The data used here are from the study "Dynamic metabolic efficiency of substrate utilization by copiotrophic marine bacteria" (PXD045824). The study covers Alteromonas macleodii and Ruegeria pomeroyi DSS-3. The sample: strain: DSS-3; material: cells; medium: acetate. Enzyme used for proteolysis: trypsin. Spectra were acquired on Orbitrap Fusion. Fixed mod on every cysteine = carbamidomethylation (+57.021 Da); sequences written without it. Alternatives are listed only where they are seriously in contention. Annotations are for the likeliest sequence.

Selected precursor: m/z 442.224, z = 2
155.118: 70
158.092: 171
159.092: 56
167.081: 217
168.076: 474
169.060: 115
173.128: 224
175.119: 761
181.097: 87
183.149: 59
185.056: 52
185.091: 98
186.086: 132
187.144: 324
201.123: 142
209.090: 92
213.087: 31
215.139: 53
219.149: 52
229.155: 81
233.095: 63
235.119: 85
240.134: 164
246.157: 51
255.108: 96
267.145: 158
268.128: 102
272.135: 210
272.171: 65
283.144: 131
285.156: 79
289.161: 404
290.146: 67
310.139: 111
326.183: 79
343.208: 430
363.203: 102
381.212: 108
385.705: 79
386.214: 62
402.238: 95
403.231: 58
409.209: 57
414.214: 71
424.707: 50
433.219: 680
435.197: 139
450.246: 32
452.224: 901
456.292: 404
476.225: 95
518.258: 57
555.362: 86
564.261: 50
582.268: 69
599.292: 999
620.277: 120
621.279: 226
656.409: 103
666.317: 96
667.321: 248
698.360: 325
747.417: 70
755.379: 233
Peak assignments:
| m/z | ion |
|---|---|
| 158.092 | a2 |
| 168.076 | b2-H2O |
| 169.060 | b2-NH3 |
| 175.119 | y1 |
| 186.086 | b2 |
| 267.145 | b3-H2O |
| 268.128 | b3-NH3 |
| 272.135 | y2-NH3 |
| 285.156 | b3 |
| 289.161 | y2 |
| 414.214 | b4-H2O |
| 433.219 | prec-H2O++ |
| 435.197 | y3-NH3 |
| 452.224 | y3 |
| 582.268 | y4-NH3 |
| 599.292 | y4 |
| 698.360 | y5 |
| 755.379 | y6 |
Rank 1: QGVFYNR, probability 99%
Modifications: none
Formula: C40H58N12O11
Theoretical neutral mass: 882.4348 Da
Matched intensity: 54%
Observed mass: 882.433 Da
Residues the ladder does not order: none